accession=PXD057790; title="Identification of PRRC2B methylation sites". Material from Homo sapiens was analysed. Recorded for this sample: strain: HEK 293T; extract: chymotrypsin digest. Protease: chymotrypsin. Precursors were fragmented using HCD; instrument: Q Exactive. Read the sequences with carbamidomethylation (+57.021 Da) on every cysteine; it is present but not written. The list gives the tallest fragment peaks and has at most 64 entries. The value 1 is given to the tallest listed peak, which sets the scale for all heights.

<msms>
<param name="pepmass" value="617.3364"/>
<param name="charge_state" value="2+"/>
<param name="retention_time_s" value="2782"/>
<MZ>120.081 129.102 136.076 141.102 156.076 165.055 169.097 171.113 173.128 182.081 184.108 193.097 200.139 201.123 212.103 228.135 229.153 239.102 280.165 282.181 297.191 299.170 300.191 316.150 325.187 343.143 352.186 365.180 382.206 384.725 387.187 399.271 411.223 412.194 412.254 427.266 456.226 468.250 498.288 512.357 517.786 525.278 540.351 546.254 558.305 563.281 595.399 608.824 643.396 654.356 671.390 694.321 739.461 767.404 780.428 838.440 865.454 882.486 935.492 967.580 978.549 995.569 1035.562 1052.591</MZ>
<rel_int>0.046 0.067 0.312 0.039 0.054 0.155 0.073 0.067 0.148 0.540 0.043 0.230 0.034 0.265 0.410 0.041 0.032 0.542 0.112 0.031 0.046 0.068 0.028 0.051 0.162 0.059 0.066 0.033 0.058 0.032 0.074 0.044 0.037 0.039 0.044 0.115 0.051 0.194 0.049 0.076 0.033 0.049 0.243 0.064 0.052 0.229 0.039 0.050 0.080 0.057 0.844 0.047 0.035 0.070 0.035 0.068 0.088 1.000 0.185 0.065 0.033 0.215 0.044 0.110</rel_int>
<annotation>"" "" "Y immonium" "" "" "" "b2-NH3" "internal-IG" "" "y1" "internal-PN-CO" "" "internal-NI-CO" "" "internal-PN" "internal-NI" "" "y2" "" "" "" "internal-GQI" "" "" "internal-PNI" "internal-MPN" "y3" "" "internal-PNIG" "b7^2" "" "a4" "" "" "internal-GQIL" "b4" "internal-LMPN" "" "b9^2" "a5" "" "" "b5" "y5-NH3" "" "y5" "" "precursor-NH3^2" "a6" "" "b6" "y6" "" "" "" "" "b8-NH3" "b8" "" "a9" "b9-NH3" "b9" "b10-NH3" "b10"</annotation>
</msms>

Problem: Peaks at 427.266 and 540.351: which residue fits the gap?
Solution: Between the peaks lies a gap of 113.085, matching leucine or isoleucine (L/I), for which the residue mass is 113.084.

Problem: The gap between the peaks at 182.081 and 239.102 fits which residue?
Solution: The observed gap, 57.021, agrees with the residue mass of glycine (G), 57.021.

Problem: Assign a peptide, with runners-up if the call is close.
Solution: KGQILMPNIGY, probability 0.99

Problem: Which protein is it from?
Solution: Large ribosomal subunit protein eL32 (RPL32, P62910), residues 50 to 60.

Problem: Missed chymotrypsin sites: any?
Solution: After L5; 1 in total.

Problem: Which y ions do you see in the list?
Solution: y1, y2, y3, y5 and y6.

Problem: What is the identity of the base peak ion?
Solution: m/z 882.486 represents b8, namely the first 8 residues (KGQILMPN), charge 1+.